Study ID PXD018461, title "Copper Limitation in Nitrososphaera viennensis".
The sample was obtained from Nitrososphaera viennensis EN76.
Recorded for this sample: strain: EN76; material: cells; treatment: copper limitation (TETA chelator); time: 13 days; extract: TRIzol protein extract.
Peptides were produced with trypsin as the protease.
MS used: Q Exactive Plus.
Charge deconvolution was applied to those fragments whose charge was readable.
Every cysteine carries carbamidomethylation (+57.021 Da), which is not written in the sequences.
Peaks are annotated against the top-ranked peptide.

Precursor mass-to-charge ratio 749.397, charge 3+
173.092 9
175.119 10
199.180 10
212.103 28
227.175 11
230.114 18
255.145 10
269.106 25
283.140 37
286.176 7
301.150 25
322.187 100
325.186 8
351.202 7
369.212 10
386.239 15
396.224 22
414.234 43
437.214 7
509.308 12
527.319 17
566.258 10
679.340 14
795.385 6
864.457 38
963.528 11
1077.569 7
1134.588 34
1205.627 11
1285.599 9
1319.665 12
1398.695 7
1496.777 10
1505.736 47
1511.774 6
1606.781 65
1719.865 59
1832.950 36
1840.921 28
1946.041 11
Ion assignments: int. AT 173.092, y1 175.119, int. LI-CO 199.180, b3-H2O 212.103, int. LI 227.175, b3 230.114, b4-H2O 283.140, int. TAL 286.176, b4 301.150, y2 322.187, a5 386.239, b5-H2O 396.224, b5 414.234, y3 437.214, b6-H2O 509.308, b6 527.319, y4 566.258, y5 679.340, y15-NH3++ 795.385, y7 864.457, y8 963.528, y9 1077.569, y10 1134.588, y11 1205.627, y12 1319.665, y14 1505.736, y15 1606.781, y16 1719.865, y17 1832.950, y18 1946.041
Peptide candidates:
1. GATALIITGENAGNVGKIEDFR [secure]
Modified residues: none; Explained intensity: 86%; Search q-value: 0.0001; Protein match: Small ribosomal subunit protein eS4 (rps4e, A0A060HNA0); Location: 177-198; Protein's organism: Nitrososphaera viennensis